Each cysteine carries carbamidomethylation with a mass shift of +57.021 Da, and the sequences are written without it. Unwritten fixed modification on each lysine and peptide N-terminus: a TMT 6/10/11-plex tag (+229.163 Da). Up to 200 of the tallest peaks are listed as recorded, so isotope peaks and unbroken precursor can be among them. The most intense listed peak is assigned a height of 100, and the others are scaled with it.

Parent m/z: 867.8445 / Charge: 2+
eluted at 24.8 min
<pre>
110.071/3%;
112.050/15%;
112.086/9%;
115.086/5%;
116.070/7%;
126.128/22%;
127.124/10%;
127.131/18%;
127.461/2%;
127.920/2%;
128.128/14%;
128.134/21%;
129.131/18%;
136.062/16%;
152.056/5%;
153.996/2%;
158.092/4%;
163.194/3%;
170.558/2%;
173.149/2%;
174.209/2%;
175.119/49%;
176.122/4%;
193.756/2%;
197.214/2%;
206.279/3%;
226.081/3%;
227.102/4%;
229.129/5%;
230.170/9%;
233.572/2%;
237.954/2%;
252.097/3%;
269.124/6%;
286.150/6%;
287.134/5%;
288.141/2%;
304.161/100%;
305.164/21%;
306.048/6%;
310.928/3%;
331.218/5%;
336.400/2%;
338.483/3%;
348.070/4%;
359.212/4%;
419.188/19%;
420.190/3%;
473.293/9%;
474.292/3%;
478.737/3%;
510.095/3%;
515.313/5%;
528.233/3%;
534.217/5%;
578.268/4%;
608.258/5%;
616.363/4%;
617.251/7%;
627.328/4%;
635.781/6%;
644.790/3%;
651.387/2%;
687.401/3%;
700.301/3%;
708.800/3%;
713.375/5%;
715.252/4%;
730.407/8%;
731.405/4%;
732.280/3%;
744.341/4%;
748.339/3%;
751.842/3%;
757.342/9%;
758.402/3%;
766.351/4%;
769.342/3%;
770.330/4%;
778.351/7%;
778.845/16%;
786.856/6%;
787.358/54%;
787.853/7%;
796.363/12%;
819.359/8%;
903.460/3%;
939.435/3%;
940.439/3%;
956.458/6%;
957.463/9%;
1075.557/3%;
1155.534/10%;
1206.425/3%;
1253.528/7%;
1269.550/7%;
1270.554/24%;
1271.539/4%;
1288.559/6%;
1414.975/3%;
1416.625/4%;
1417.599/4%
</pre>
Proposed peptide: ERENM[Oxidation]DT[Phospho]DDER
Estimated confidence: confident, 99%
Theoretical neutral mass: 1733.6767 Da
Precursor error: -1.3 ppm
Explained intensity: 49%
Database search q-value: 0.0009
Protein match: 60S ribosomal export protein NMD3 (NMD3, Q96D46)
Location: 427-437
Labelled peaks: [(112.086, "immonium R-NH3"), (126.128, "reporter ion"), (127.124, "reporter ion"), (127.131, "reporter ion"), (128.128, "reporter ion"), (128.134, "reporter ion"), (129.131, "reporter ion"), (158.092, "y1-NH3"), (175.119, "y1"), (176.122, "y1 iso1"), (230.170, "cleaved tag"), (286.150, "y2-H2O"), (287.134, "y2-NH3"), (304.161, "y2"), (305.164, "y2 iso1"), (331.218, "a1"), (359.212, "b1"), (419.188, "y3"), (420.190, "y3 iso1"), (515.313, "b2"), (534.217, "y4"), (616.363, "a3"), (617.251, "y5-H3PO4"), (627.328, "b3-NH3"), (730.407, "a4"), (731.405, "a4 iso1"), (732.280, "y6-H3PO4"), (758.402, "b4"), (956.458, "b6-CH4SO")]

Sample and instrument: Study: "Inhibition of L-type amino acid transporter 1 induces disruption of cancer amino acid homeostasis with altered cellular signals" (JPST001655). The sample material stems from Homo sapiens. Recorded for this sample: material: biliary tract cancer cells; strain: KKU-100; time: 15 min; extract: Fe(III)-IMAC phosphopeptide enrichment. Proteins were proteolysed with trypsin. The peptides were measured on Q Exactive.